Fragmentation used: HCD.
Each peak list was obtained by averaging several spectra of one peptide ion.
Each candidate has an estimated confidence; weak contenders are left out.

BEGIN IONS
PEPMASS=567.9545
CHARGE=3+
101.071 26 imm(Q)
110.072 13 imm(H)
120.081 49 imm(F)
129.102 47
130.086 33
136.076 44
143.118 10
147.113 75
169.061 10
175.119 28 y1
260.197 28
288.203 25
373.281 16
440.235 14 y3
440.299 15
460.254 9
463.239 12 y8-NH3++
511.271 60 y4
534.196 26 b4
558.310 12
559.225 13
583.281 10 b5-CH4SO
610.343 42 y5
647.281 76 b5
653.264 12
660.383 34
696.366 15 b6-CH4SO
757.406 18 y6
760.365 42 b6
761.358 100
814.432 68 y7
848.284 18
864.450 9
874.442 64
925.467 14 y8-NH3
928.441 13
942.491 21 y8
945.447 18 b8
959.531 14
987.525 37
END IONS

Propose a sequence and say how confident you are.
#1 RM[Oxidation]DDLLQGFVAQHR, 0.99

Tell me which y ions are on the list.
y1, y3, y4, y5, y6, y7 and y8.